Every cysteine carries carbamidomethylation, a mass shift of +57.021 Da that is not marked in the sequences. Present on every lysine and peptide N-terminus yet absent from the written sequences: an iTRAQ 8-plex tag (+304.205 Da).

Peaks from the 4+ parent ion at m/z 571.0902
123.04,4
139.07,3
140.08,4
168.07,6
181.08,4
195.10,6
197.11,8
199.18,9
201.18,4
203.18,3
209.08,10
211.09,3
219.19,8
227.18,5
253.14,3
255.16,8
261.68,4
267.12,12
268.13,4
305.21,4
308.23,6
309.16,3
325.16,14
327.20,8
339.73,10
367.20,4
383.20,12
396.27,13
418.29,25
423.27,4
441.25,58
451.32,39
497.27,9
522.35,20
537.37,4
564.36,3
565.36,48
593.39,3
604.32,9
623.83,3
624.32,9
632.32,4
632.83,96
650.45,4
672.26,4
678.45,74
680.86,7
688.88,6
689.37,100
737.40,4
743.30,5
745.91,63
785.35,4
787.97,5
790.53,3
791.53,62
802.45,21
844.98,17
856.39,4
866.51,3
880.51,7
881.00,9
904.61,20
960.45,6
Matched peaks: {"689.37": "y10++", "632.83": "y9++", "678.45": "b3", "745.91": "y11++", "791.53": "b4", "565.36": "b2", "451.32": "y1", "418.29": "b1", "802.45": "y12++", "904.61": "b5", "522.35": "y2", "844.98": "b12++", "624.32": "y9-NH3++", "604.32": "y8++", "881.00": "b13++ M+1", "199.18": "int. LL-CO", "680.86": "y10-NH3++", "880.51": "b13++", "227.18": "int. LL", "787.97": "b11++", "650.45": "a3", "305.21": "whole tag", "737.40": "y11-NH3++", "537.37": "a2", "261.68": "y2++", "593.39": "y3"}
First choice: LFLLLIGNRDDNAAK (99%)
Monoisotopic mass: 2280.3415 Da | Matched intensity: 71% | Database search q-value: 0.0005 | From protein: Amine oxidase domain-containing protein (PHATRDRAFT_29633, B7G7I7) | Position in protein: 562-576 | Species: Phaeodactylum tricornutum | Stretches of unproven order: N8-D11

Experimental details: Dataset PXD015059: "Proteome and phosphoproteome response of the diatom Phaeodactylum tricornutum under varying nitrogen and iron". The sample was sourced from Phaeodactylum tricornutum. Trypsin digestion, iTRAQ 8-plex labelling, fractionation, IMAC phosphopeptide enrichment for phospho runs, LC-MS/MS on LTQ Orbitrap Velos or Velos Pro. Experimental condition: material: cells. Enzyme: trypsin. Which instrument? LTQ Orbitrap Velos.